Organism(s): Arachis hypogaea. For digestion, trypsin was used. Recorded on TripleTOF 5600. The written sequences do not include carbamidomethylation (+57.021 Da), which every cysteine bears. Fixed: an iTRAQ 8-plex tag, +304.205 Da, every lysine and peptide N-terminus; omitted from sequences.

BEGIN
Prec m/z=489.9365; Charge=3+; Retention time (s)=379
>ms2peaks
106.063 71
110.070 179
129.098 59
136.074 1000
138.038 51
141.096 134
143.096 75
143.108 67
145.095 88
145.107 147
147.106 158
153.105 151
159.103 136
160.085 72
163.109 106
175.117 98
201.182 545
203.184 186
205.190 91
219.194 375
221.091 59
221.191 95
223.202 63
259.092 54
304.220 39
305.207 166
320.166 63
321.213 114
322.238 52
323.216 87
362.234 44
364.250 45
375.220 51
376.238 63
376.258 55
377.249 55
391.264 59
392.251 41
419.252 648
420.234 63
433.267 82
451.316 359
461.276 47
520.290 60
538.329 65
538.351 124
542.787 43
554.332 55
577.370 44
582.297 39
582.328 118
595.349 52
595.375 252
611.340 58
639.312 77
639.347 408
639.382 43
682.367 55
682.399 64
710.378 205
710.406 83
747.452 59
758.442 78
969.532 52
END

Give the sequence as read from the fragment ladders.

With m/z 489.9365 and charge 3+, the precursor has a neutral mass of 1466.788 Da.

For the y series, read from the C-terminus and start from water plus a proton (19.018):
y1 451.316: +432.298 = K(+304.21)
y2 538.351: +87.035 = S
y3 595.375: +57.024 = G
y4 758.442: +163.067 = Y
Spacing between the final y ion and MH+: 709.35 = residues left unassigned

Here is the b series, read from the N-terminus and starting from a proton (1.007):
b1 419.252: +418.245 = N with the terminal +304.21
b2 582.328: +163.076 = Y
b3 639.347: +57.019 = G
b4 710.378: +71.031 = A

The peptide in the match is NYGAYGSK, at 1466.798 Da by calculation.

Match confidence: 0.99
Assignments:
ion	m/z
y(1) +K	451.316
y(2) +S	538.351
y(3) +G	595.375
y(4) +Y	758.442
b(1) +N	419.252
b(2) +Y	582.328
b(3) +G	639.347
b(4) +A	710.378
y(3)-H2O	577.370
a(1)	391.264
a(2)	554.332
a(3)	611.340
internal-YG	221.091
immonium Y	136.074